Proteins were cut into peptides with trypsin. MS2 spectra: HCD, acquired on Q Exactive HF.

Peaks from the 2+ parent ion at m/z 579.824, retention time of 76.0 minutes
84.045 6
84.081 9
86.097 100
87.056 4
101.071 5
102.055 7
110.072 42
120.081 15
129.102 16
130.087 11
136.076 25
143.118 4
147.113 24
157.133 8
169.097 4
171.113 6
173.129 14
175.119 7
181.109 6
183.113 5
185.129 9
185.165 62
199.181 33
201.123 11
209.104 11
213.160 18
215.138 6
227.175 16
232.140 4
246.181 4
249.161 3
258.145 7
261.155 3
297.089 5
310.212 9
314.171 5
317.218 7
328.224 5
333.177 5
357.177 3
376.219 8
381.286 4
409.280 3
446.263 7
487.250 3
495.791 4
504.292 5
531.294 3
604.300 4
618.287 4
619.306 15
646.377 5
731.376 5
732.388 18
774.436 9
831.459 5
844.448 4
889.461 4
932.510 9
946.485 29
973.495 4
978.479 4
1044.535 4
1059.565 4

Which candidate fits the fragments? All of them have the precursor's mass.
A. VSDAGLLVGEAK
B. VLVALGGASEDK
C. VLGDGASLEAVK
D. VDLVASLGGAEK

Option C: VLGDGASLEAVK.

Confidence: 99%
Fragment assignments: immonium L/I at 86.097, a_2 at 185.165, y_10 at 946.485, y_1 at 147.113, b_2 at 213.160, y_1-H2O at 129.102, y_1-NH3 at 130.087, immonium K-NH3 at 84.081, y_8 at 774.436, immonium E at 102.055, y_4 at 446.263, y_3 at 317.218, immonium E-H2O at 84.045, y_6 at 646.377, internal LEA at 314.171, y_11 at 1059.565, y_9 at 889.461, y_2 at 246.181